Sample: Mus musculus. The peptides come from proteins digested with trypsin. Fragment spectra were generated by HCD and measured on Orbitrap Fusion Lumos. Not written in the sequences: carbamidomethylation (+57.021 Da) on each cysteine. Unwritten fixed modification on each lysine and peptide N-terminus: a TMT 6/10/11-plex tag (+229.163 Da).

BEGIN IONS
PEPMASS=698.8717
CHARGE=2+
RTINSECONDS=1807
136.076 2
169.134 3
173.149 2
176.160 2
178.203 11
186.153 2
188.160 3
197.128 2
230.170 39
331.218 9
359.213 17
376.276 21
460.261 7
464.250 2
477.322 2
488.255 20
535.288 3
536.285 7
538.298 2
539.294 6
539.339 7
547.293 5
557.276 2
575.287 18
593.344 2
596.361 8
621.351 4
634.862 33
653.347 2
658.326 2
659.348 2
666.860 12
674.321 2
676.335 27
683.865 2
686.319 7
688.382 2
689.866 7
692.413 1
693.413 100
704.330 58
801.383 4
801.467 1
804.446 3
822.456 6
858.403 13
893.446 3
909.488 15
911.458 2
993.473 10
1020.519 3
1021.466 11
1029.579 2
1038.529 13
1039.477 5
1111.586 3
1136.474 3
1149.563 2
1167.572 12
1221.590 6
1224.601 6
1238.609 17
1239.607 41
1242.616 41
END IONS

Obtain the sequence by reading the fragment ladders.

Precursor neutral mass is 1395.729 Da (m/z 698.8717, charge state 2+).

y series from the C-terminal end, starting value H2O + H+ (19.018):
y1 376.276: +357.258 = K(+229.16)
y2 539.339: +163.063 = Y
y3 596.361: +57.022 = G
y4 693.413: +97.052 = P
y5 822.456: +129.043 = E
y6 909.488: +87.032 = S
y7 1038.529: +129.041 = E
From the final y ion to the whole peptide (MH+): 358.21 = E with the terminal +229.16

b series, N-terminal residue first, counted from a proton (1.007):
b1 359.213: +358.206 = E with the terminal +229.16
b2 488.255: +129.042 = E
b3 575.287: +87.032 = S
b4 704.330: +129.043 = E
b5 801.383: +97.053 = P
b6 858.403: +57.020 = G
b7 1021.466: +163.063 = Y
How far from the last b ion to MH+ minus water? 357.26 = K(+229.16)

The matched peptide reads EESEPGYK and has a calculated mass of 1395.729 Da.

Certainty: firm, 99%
Fragment matches:
mz,ion
376.276,y1
539.339,y2
596.361,y3
693.413,y4
822.456,y5
909.488,y6
1038.529,y7
359.213,b1
488.255,b2
575.287,b3
704.330,b4
801.383,b5
858.403,b6
1021.466,b7
804.446,y5-H2O
1020.519,y7-H2O
557.276,b3-H2O
686.319,b4-H2O
331.218,a1
460.261,a2
547.293,a3
676.335,a4
993.473,a7
689.866,p-H2O(2+)
136.076,imm. Y
230.170,whole tag